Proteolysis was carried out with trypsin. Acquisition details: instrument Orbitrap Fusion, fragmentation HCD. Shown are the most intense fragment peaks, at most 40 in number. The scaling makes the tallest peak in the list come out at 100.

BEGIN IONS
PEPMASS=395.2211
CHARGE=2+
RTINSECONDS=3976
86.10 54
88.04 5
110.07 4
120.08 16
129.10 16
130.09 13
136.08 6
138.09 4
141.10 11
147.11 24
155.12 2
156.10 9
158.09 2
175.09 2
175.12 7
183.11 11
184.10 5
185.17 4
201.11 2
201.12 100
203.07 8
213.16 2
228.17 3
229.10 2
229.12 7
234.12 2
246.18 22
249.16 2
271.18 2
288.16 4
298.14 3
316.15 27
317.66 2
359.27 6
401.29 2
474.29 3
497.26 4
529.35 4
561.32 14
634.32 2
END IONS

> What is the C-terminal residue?
Lysine [K].

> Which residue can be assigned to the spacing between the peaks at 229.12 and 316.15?
The gap equals 87.03 and corresponds to serine (S), which has a residue mass of 87.03.

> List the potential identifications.
* DLSDIVK 0.99

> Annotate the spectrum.
y1 +K at 147.11 | y2 +V at 246.18 | y3 +I at 359.27 | y4 +D at 474.29 | y5 +S at 561.32 | b2 +DL at 229.12 | b3 +S at 316.15 | y1-18 at 129.10 | y1-17 at 130.09 | y2-18 at 228.17 | b3-18 at 298.14 | a1 at 88.04 | a2 at 201.12 | a3 at 288.16 | internal-IV-28 at 185.17 | internal-SD at 203.07 | internal-IV at 213.16 | imm(L/I) at 86.10

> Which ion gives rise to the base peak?
The peak at m/z 201.12 is a2: the first 2 residues (DL), charge 1+, minus CO.